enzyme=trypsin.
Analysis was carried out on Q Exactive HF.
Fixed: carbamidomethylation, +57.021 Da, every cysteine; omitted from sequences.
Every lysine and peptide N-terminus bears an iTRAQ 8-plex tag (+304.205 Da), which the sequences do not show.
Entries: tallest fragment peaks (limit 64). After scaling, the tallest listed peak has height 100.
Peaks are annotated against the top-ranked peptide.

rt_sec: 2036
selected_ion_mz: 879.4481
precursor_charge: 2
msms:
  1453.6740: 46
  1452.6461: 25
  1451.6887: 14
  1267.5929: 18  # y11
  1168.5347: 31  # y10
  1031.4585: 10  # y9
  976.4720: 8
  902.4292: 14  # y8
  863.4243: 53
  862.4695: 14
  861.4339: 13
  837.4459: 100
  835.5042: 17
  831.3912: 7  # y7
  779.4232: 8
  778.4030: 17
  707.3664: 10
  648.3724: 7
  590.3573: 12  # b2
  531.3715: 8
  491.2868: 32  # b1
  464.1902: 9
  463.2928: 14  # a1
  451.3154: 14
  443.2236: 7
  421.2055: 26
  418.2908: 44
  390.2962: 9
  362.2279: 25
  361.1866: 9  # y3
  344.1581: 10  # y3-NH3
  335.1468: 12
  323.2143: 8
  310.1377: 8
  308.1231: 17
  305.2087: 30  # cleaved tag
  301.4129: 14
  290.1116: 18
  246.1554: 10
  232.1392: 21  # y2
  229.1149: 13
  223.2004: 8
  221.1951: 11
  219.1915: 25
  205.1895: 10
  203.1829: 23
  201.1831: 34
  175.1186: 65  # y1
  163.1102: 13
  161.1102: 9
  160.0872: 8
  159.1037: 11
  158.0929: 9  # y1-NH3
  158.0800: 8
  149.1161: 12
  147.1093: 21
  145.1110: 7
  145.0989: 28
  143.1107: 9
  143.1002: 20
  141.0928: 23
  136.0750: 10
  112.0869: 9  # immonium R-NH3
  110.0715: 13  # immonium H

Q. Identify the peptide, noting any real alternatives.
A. WVHEANNELEGR 99%

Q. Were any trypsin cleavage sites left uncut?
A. No, none.

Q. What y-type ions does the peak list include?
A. y1, y2, y3, y7, y8, y9, y10 and y11.